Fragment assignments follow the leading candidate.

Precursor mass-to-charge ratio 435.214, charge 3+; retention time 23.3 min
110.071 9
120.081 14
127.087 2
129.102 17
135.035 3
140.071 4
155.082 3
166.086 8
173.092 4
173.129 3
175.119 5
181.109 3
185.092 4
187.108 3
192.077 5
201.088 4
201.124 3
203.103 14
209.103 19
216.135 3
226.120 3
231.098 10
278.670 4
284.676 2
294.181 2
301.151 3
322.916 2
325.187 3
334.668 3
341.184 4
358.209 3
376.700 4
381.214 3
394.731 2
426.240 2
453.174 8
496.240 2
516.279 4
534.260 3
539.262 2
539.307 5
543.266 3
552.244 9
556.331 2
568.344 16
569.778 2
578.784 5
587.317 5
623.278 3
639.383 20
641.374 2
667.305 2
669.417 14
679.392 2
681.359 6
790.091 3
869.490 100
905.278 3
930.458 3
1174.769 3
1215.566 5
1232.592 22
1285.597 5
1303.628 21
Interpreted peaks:
mz,ion
110.071,H immonium
120.081,F immonium
166.086,y1
181.109,a2
209.103,b2
294.181,y2
301.151,int. GKD
341.184,y6(2+)
376.700,y7(2+)
381.214,y3
426.240,y8(2+)
453.174,b4
496.240,y4
539.262,y10-H2O(2+)
552.244,b5
569.778,b11(2+)
623.278,b6
681.359,y6
1215.566,y11-NH3
1232.592,y11
1303.628,parent
Candidates:
1. AHEDVAGKDSKF - 0.99
Modifications: none; Theoretical neutral mass: 1302.6204 Da; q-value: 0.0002; Precursor neutral mass: 1302.620 Da; Order not fixed by the main ion series: E3-D4, G7-K8

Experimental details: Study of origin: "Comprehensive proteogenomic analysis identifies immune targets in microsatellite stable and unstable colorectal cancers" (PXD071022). Sample from Homo sapiens. The samples were not digested with a protease. The instrument in this experiment was Orbitrap Ascend.